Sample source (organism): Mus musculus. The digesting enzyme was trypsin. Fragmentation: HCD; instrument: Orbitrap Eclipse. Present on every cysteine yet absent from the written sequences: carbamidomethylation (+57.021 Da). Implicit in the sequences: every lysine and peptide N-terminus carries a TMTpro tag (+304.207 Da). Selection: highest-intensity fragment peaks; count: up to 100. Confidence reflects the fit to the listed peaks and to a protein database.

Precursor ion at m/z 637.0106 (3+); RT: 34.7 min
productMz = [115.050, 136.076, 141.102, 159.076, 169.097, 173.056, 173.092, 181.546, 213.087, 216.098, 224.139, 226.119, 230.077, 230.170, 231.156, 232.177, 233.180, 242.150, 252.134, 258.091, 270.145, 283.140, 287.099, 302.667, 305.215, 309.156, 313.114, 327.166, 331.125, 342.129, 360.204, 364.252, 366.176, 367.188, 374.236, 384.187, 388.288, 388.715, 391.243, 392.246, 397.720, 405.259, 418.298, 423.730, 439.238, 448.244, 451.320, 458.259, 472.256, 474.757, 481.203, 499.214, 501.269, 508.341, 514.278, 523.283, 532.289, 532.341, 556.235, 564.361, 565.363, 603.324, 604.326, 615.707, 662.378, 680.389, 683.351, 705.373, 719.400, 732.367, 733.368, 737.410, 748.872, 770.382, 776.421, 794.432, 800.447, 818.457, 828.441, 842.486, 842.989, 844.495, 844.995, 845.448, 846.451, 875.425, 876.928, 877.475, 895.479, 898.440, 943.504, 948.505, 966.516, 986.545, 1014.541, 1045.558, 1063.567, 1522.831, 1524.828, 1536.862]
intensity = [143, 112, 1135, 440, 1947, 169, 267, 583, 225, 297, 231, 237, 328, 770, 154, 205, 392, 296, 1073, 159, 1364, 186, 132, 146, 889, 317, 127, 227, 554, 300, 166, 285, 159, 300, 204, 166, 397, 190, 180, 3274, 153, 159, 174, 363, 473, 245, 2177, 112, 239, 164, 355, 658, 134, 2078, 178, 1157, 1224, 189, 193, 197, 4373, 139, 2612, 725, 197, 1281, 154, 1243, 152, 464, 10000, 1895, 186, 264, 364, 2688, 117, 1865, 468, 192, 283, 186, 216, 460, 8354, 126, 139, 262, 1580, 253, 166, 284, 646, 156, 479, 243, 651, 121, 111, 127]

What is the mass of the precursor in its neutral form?
Using (m/z − 1.00728) × 3, the mass is 1908.010 Da.

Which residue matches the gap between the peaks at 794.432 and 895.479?
The gap amounts to 101.047; the matching residue is threonine (T) at residue mass 101.048.

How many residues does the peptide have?
Residue count: 14.

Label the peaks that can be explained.
451.32 (y1), 508.34 (y2), 565.36 (y3), 680.39 (y4), 737.41 (y5), 794.43 (y6), 397.72 (y6++), 895.48 (y7), 448.24 (y7++), 966.52 (y8), 1063.57 (y9), 532.29 (y9++), 392.25 (b1), 604.33 (b3), 733.37 (b4), 846.45 (b5), 943.50 (b6), 1014.54 (b7), 662.38 (y4-H2O), 719.40 (y5-H2O), 360.20 (y5-H2O++), 776.42 (y6-H2O), 388.72 (y6-H2O++), 877.48 (y7-H2O), 439.24 (y7-H2O++), 948.51 (y8-H2O), 474.76 (y8-H2O++), 1045.56 (y9-H2O), 523.28 (y9-H2O++), 828.44 (b5-H2O), 364.25 (a1), 705.37 (a4), 818.46 (a5), 986.55 (a7), 115.05 (internal GG), 141.10 (internal PA-CO), 159.08 (internal TG), 169.10 (internal PA), 173.06 (internal GD), 173.09 (internal AT), 213.09 (internal PD), 216.10 (internal TGG), 230.08 (internal GGD), 252.13 (internal PAT-H2O), 270.15 (internal PAT), 287.10 (internal GGDG), 327.17 (internal PATG), 331.13 (internal TGGD), 342.13 (internal PDE), 384.19 (internal PATGG), 499.21 (internal PATGGD), 305.22 (cleaved tag)

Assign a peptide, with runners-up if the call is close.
{"SPDELPATGGDGGK": "99%"}

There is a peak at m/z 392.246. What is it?
The signal at m/z 392.246 corresponds to b1, namely the first residue (S), charge 1+.

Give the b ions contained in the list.
b1, b3, b4, b5, b6 and b7.

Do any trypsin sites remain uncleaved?
It has none.